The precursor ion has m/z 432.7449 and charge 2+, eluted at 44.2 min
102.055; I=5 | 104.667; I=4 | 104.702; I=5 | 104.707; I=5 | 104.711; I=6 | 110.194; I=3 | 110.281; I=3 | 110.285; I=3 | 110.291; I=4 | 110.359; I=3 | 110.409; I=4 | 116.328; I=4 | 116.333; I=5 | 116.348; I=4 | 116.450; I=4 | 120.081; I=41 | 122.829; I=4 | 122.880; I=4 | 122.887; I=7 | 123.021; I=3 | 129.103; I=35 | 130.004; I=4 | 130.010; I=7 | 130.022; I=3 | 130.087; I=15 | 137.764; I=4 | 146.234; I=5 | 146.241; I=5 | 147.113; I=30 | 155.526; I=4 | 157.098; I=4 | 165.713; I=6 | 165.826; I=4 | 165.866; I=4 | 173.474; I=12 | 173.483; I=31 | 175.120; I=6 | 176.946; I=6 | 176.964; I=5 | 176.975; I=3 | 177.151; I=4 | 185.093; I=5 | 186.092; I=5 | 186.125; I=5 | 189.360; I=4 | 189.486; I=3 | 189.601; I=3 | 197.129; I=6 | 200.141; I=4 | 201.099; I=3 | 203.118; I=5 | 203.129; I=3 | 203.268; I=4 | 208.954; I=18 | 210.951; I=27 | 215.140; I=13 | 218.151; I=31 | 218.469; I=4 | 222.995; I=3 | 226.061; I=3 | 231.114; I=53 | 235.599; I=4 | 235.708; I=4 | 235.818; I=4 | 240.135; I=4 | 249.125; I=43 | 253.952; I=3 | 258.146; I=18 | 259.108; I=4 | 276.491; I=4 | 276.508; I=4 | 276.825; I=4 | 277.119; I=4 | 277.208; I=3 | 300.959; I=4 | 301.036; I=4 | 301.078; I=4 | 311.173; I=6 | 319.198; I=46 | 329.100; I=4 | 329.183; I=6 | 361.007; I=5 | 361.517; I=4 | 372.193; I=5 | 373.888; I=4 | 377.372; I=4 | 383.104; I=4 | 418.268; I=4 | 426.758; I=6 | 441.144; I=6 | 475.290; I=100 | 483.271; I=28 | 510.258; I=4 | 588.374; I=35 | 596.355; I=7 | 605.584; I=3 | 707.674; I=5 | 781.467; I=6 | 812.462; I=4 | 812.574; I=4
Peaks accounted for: 102.055 (a1); 120.081 (F immonium); 129.103 (y1-H2O); 130.087 (y1-NH3); 147.113 (y1); 200.141 (y2-H2O); 218.151 (y2); 240.135 (int GVT-H2O); 249.125 (a2); 258.146 (int GVT); 259.108 (b2-H2O); 277.119 (b2); 319.198 (y3); 329.183 (int GVTA); 372.193 (b3-H2O); 418.268 (y4); 475.290 (y5); 588.374 (y6)
Candidate: EFLGVTAK - 0.99
Modifications: none
Calculated mass: 863.4753 Da
Mass error: -0.0 ppm
Backbone bonds with an ion: 6 of 7
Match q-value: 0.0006
From protein: Phenylacetate-coenzyme A ligase (paaK-2, Q72BM0)
Protein's organism: Nitratidesulfovibrio vulgaris
Neutral mass: 863.475 Da
Order not shown by the fragments: E1-F2

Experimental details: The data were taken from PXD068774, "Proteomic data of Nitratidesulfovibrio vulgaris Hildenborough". Organism of origin: Nitratidesulfovibrio vulgaris str. Hildenborough. Conditions of this sample: strain: Hildenborough DSM 644; material: whole cell pellet; treatment: no sulfamethoxazole; dose: 0 µM; medium: hydrogen, acetate, sulfate; time: day 31, late stationary phase; extract: tryptic digest of crude extract. Enzymatic digestion was performed using trypsin. How were the spectra acquired? On Orbitrap Fusion, using HCD.